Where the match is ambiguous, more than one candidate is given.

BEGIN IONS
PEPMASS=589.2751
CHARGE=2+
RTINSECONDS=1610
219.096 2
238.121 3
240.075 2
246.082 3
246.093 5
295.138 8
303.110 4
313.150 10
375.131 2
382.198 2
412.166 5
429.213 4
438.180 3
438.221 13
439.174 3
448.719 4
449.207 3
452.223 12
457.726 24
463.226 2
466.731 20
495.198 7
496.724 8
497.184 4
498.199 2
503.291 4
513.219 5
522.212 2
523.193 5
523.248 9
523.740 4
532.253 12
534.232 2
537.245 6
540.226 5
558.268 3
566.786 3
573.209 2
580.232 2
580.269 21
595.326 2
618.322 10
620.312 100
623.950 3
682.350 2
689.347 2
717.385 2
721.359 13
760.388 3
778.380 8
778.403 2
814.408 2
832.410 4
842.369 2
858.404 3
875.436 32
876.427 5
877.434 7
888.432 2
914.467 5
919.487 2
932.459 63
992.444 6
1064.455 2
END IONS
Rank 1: (cam)-GMGPGTPAGYGR [0.80]
Measured neutral mass: 1176.536 Da
Assigned peaks:
- 246.09: b2
- 303.11: b3
- 313.15: internal-GPGT
- 429.21: y9-H2O++
- 438.22: y9++
- 439.17: b5-H2O
- 452.22: y4
- 457.73: y10-H2O++
- 466.73: y10++
- 523.25: y11-H2O++
- 523.74: y11-NH3++
- 532.25: y11++
- 540.23: b6-H2O
- 580.27: parent-H2O++
- 620.31: y6
- 721.36: y7
- 778.38: y8
- 858.40: y9-NH3
- 875.44: y9
- 932.46: y10

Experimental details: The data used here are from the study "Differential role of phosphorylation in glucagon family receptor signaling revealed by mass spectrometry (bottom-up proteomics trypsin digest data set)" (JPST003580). The sample originates from Homo sapiens. Recorded for this sample: strain: FreeStyle 293-F; material: cells; treatment: biotinylated GCGR agonist; dose: 1 µM; time: 10 min. The digestion used trypsin.